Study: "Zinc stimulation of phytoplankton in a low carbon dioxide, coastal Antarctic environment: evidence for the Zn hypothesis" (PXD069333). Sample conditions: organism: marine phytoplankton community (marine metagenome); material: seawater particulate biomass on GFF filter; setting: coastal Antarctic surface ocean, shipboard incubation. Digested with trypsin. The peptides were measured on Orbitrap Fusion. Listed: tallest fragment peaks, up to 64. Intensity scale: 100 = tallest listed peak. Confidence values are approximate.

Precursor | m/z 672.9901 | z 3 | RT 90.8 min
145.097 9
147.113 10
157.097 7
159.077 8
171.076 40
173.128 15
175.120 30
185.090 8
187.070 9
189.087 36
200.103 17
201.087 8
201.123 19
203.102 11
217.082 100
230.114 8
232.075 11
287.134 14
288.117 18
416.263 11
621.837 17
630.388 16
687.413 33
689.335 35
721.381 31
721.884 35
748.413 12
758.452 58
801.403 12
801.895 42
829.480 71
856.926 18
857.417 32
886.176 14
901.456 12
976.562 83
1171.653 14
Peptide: TDAQC[Carbamidomethyl]AEAGHFAAGTIIQR, firm
Formula: C84H133N27O29S
Monoisotopic mass: 2015.9483 Da
Intensity explained: 67%
Cleavages seen: 11 of 18
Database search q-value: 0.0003
Measured neutral mass: 2015.948 Da
Interpreted peaks:
b2: 217.08
y9: 976.56
y8: 829.48
y7: 758.45
a2: 189.09
y14++ iso1: 721.88
y6: 687.41
y14++: 721.38
y1: 175.12
b3: 288.12
y16-NH3++: 856.93
int AQ: 200.10
y5: 630.39
y15++: 801.40
y3: 416.26
int C[Carbamidomethyl]A: 232.08
int DA: 187.07
int AGT: 230.11
int AE: 201.09
int GT: 159.08